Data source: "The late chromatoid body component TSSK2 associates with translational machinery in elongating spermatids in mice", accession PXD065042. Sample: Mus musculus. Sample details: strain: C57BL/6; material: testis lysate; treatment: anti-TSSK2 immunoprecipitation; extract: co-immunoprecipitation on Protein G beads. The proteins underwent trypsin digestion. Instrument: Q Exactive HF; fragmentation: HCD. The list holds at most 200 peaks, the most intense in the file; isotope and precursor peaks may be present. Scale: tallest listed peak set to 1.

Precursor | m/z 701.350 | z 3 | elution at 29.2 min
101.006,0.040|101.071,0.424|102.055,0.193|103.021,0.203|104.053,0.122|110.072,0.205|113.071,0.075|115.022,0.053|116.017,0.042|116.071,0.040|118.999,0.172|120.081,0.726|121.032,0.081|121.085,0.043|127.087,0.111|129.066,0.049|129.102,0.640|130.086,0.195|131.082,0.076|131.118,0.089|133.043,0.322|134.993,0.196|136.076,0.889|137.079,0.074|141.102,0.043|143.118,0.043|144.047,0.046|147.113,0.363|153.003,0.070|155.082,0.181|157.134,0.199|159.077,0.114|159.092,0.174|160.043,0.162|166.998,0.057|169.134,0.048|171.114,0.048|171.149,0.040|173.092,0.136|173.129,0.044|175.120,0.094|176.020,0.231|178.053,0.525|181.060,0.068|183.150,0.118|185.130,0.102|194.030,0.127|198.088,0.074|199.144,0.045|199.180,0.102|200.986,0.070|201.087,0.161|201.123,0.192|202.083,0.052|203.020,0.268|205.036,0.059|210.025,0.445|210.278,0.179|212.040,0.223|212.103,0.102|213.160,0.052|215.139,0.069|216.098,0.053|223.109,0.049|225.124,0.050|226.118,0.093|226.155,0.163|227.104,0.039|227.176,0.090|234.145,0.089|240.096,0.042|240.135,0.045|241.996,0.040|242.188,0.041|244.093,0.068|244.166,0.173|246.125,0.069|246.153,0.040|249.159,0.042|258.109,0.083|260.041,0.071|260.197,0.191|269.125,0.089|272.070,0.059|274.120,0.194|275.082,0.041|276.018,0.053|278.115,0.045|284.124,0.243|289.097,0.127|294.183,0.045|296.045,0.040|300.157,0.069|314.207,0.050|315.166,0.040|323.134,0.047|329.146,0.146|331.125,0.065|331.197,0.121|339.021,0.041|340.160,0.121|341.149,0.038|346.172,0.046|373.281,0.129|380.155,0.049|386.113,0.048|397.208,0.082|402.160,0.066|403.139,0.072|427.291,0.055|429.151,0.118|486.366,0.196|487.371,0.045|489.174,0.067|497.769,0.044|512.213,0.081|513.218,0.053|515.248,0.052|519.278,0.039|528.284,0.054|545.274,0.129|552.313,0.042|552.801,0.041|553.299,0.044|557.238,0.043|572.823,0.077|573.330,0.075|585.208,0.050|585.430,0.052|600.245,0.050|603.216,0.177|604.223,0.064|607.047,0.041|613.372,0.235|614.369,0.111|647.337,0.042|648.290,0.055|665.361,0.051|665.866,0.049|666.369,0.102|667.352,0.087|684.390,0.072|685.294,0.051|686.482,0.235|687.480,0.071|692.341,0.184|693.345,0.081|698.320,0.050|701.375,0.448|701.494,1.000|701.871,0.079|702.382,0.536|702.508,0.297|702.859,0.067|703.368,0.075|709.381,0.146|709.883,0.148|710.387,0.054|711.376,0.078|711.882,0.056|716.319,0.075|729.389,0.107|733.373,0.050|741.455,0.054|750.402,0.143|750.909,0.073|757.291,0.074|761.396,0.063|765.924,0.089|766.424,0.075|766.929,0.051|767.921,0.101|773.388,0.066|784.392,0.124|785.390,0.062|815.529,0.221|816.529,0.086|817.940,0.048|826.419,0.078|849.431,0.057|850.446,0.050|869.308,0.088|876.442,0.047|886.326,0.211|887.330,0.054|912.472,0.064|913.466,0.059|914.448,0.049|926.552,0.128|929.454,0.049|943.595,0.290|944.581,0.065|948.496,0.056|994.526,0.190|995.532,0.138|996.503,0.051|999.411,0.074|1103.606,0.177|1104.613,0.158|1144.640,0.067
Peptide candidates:
1) AEQC[Carbamidomethyl]NPGELC[Carbamidomethyl]QETVLLIK (99%)
Formula: C88H148N24O31S2
Theoretical neutral mass: 2101.0184 Da
Matched intensity: 28%
Bond coverage: 15 of 17
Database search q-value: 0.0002
Protein: Testis-expressed protein 101 (Tex101, Q9JMI7)
Residues: 50-67
Order not shown by the fragments: A1-E2, P6-G7
Peak assignments:
147.113	y1+
260.197	y2+
373.281	y3+
486.366	y4+
585.430	y5+
686.482	y6+
815.529	y7+
943.595	y8+
1103.606	y9+
552.313	y9++
750.402	y13++
201.087	b2+
329.146	b3+
489.174	b4+
603.216	b5+
757.291	b7+
886.326	b8+
999.411	b9+
129.102	y1-H2O+
130.086	y1-NH3+
242.188	y2-H2O+
926.552	y8-NH3+
585.208	b5-H2O+
869.308	b8-NH3+
173.092	a2+
269.125	internal NPG
284.124	internal PGE
300.157	internal GEL
314.207	internal TVL
397.208	internal PGEL
403.139	internal QC[Carbamidomethyl]N
427.291	internal TVLL
429.151	internal C[Carbamidomethyl]NPG
557.238	internal PGELC[Carbamidomethyl]
685.294	internal PGELC[Carbamidomethyl]Q
101.071	imm(Q)
102.055	imm(E)
133.043	imm(C(cam))
487.371	y4+ iso1
604.223	b5+ iso1
687.480	y6+ iso1
750.909	y13++ iso1
816.529	y7+ iso1
887.330	b8+ iso1
1104.613	y9+ iso1